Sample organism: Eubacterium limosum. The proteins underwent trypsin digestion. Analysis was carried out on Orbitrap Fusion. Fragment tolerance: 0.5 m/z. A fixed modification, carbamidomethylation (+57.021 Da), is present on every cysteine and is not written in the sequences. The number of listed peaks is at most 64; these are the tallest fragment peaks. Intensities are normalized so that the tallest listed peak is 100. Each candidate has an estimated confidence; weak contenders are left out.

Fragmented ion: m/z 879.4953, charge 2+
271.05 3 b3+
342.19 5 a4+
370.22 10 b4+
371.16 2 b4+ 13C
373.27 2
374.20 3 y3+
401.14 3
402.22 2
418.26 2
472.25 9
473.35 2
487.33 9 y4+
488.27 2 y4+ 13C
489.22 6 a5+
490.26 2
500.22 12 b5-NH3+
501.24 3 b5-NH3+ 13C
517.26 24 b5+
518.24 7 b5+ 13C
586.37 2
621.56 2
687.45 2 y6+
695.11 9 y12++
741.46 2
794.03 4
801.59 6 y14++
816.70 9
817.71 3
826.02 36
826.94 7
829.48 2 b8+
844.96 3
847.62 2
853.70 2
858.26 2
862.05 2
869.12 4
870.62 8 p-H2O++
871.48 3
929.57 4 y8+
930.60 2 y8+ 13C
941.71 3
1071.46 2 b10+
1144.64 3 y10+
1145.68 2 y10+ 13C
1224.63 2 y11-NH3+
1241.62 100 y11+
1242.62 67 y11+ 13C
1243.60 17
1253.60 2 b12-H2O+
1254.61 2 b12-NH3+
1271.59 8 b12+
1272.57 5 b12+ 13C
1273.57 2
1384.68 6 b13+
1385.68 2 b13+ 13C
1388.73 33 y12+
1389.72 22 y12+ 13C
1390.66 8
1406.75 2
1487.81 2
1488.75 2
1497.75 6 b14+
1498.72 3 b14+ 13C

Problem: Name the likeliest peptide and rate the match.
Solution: GVNVFPSQIETVLLNK
Probability correct: 99%

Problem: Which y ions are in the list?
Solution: y3, y4, y6, y8, y10, y11, y12 and y14.

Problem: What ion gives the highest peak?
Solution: m/z 1241.62 is y11+: the last 11 residues (PSQIETVLLNK), charge 1+.

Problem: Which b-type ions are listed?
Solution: b3, b4, b5, b8, b10, b12, b13 and b14.

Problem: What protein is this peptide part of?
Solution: Phenylacetate-coenzyme A ligase (B2M23_11515, A0AAC9W3Q2), residues 335 to 350; the same sequence is also encoded elsewhere (other genes: 1).